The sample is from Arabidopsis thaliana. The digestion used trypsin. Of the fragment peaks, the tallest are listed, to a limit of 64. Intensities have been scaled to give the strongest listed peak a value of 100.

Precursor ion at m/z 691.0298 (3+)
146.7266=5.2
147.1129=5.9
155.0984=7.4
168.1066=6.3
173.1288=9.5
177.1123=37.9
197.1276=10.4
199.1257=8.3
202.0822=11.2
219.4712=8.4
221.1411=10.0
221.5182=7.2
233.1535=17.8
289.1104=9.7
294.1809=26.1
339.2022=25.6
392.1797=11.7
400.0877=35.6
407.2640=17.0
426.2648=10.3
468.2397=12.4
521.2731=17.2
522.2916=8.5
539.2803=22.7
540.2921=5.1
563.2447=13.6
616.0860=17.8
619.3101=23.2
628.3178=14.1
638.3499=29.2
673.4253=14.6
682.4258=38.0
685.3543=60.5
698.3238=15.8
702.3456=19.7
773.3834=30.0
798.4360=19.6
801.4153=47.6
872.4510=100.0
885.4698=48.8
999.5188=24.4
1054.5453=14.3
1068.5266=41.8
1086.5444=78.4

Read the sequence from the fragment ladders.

Neutral precursor mass: 2070.068 Da, from m/z 691.0298 at charge 3+.

The y-ion series, read from the C-terminus, with a start of 19.018 (water plus a proton):
y1 147.1129: +128.0951 = K
y2 294.1809: +147.0680 = F
y3 407.2640: +113.0831 = L/I
y4 522.2916: +115.0276 = D
y5 685.3543: +163.0627 = Y
y6 798.4360: +113.0817 = L/I
y7 885.4698: +87.0338 = S
y8 999.5188: +114.0490 = N
y9 1086.5444: +87.0256 = S
Step from the final y ion to the whole peptide (MH+): 984.53 = a gap, left open

Here is the b series, read from the N-terminus and starting from a proton (1.007):
b2 197.1276: +196.1203 = a gap consistent with P + V
b? 638.3499: +441.2223 = a gap, left open
b? 801.4153: +163.0654 = Y
b? 872.4510: +71.0357 = A

The complement of y 1086.5444 lies 113.09 from b 872.4510: L/I

That gives {196.1203}{441.2223}YALSNSLYDLFK; these steps do not settle the rest. L is written for L/I.

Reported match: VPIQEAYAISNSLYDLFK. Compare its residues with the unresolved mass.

Gap 196.1203 -> VP (196.121)
Gap 441.2223 -> IQEA (441.222)
Whole peptide: calculated 2070.067 Da, measured 2070.068.

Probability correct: 99%
Explained peaks:
872.4510: b8
1086.5444: y9
685.3543: y5
885.4698: y7
801.4153: b7
1068.5266: y9-H2O
638.3499: b6
294.1809: y2
339.2022: int. PIQ
999.5188: y8
539.2803: int. PIQEA
702.3456: int. PIQEAY
798.4360: y6
407.2640: y3
392.1797: int. LYD
202.0822: int. SN
197.1276: b2
522.2916: y4
147.1129: y1